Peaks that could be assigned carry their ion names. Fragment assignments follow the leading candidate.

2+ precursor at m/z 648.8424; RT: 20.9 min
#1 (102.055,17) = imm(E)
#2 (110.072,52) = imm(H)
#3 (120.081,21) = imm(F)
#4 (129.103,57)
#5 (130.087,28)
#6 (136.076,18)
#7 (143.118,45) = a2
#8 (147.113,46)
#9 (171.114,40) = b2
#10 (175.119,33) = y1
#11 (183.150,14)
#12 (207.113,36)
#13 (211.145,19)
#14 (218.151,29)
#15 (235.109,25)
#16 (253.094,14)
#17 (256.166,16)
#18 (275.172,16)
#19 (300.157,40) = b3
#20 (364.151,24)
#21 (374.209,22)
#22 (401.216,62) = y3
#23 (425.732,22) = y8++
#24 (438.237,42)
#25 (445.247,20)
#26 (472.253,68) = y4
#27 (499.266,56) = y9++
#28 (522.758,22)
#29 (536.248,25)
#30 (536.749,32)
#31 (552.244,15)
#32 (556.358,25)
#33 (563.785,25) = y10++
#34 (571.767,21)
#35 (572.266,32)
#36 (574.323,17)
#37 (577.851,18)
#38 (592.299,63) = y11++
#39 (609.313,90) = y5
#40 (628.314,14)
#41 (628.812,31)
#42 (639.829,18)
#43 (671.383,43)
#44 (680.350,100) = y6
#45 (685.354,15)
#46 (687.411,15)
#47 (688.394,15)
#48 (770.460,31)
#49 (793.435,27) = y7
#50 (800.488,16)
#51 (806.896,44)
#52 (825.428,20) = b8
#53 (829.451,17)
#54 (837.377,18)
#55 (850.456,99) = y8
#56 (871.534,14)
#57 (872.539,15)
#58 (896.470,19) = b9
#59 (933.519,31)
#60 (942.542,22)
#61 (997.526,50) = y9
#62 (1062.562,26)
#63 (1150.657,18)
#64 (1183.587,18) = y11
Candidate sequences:
1. LGEFGLAHAPER 0.99
PTMs: none
Calculated monoisotopic mass: 1295.6622 Da
Matched intensity: 48%
Bond coverage: 10 of 11
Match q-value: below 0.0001
Protein: UDP-N-acetyl-D-mannosamine dehydrogenase (MMP0353, Q6M0B8)
Protein positions: 148-159
Protein's organism: Methanococcus maripaludis
Apparently also in the isolation window: AVDHEVEGPHALIGADIAK (3+), giving y1 147.113, y2 218.151, b5 552.244, y6 574.323, y7 687.411, y8 800.488, b8 837.377, y9 871.534

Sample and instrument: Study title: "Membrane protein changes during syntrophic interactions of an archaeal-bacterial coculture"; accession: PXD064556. The study's record names Nitratidesulfovibrio vulgaris str. Hildenborough and Methanococcus maripaludis S2. Sample conditions: material: whole cells; medium: CCMA medium, anaerobic, 37 °C; time: stationary phase. Digestion protease: trypsin. Acquisition: HCD on Orbitrap Exploris 480.